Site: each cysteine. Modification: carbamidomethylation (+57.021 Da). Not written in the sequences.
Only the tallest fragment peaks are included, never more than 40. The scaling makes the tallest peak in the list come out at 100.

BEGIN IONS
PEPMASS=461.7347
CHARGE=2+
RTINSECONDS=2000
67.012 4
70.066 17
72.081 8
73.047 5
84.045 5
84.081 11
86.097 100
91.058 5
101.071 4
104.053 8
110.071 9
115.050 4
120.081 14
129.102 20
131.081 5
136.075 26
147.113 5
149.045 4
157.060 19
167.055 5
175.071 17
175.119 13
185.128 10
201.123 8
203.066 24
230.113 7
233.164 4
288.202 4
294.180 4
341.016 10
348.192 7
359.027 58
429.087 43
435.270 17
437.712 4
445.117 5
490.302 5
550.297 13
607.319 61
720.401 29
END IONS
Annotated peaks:
175.119,y1
288.202,y2
435.270,y3
550.297,y4
607.319,y5
720.401,y6
203.066,b2
175.071,a2
86.097,Imm-L/I
120.081,Imm-F
Proposed peptide: SDLGDFIR - 99%
Formula: C40H63N11O14 | Theoretical neutral mass: 921.4556 Da | Mass error: -0.8 ppm | Matched intensity: 47% | Backbone bonds with an ion: 6 of 7 | From protein: Dynein heavy chain, cytoplasmic (NEZAVI_LOCUS2277, A0A9P0DZZ6) | Position in protein: 2507-2514 | Stretches of unproven order: S1-D2

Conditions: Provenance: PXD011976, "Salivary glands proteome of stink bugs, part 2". The sample was obtained from Nezara viridula. Conditions of this sample: material: salivary glands; sex and stage: mature female; extract: soluble protein extract, trypsin digest. Peptides were produced with trypsin as the protease. Analysis was carried out on Q Exactive Plus.